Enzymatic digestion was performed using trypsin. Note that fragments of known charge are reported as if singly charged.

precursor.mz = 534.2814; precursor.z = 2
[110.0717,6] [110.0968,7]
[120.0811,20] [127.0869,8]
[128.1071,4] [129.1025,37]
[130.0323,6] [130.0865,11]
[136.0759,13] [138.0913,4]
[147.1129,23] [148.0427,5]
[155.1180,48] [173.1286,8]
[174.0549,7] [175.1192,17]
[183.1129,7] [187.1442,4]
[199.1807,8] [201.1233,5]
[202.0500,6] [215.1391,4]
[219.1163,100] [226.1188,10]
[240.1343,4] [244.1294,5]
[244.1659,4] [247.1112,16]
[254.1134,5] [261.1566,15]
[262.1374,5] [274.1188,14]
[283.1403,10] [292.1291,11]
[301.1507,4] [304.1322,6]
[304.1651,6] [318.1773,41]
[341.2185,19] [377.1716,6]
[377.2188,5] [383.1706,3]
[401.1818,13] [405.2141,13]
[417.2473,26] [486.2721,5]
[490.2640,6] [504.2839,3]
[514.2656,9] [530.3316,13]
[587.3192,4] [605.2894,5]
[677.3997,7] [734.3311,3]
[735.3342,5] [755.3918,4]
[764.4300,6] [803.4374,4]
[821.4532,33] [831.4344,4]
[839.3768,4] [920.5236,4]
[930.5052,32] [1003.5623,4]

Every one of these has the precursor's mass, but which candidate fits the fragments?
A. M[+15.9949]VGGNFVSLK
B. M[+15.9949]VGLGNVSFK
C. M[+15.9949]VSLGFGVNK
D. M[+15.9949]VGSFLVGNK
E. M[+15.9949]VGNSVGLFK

D
Compare the matched b and y ions: 6 for A, 6 for B, 6 for C, 11 for D and 6 for E.

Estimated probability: 99%
Ions assigned:
* 120.0811 = imm(F)
* 129.1025 = y1-H2O
* 130.0865 = y1-NH3
* 147.1129 = y1
* 183.1129 = b2-CH4SO
* 219.1163 = a2
* 240.1343 = b3-CH4SO
* 244.1294 = y2-NH3
* 247.1112 = b2
* 261.1566 = y2
* 274.1188 = GSF-H2O internal
* 292.1291 = GSF internal
* 301.1507 = y3-NH3
* 304.1322 = b3
* 318.1773 = y3
* 405.2141 = GSFL internal
* 417.2473 = y4
* 530.3316 = y5
* 587.3192 = b6-CH4SO
* 677.3997 = y6
* 764.4300 = y7
* 803.4374 = y8-H2O
* 821.4532 = y8
* 920.5236 = y9